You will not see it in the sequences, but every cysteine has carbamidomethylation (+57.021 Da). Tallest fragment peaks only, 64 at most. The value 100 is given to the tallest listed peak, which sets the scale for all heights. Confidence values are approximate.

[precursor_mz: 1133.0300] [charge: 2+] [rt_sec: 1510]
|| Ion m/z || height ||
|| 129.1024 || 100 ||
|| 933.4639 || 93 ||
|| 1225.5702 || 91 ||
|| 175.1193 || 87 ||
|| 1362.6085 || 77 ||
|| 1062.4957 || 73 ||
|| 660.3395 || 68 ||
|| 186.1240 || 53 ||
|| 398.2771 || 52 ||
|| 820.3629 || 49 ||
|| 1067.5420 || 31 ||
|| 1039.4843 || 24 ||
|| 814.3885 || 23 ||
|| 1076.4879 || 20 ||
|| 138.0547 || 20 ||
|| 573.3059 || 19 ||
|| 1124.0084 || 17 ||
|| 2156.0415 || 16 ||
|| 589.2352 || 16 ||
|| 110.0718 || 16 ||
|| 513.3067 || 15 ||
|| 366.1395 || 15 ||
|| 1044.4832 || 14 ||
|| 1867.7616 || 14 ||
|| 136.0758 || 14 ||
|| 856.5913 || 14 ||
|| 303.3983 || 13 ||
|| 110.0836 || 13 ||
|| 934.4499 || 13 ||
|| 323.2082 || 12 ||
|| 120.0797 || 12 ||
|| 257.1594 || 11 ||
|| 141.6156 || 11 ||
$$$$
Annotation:
110.0718,H immonium
136.0758,Y immonium
175.1193,y1
186.1240,GK internal
257.1594,y2-NH3
398.2771,b4
513.3067,b5
573.3059,y5
660.3395,y6
820.3629,y7
933.4639,y8
1039.4843,b9
1044.4832,y9-H2O
1062.4957,y9
1124.0084,precursor-NH3²⁺
1225.5702,y10
1362.6085,y11
Plausible peptides:
- IGKVDCTQHYELCSGNQVR picked at isotope +1 (confidence 0.75)
- IGKVDCTQ[Deamidated]HYELCSGNQVR (confidence 0.10)
Deamidation and a 13C precursor both add about 1 Da.
Source protein: Thioredoxin domain-containing protein 5 (TXNDC5, Q8NBS9); Species: Homo sapiens

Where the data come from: This sample is of Homo sapiens origin. Protease for the digest: trypsin. Precursor fragmentation: HCD.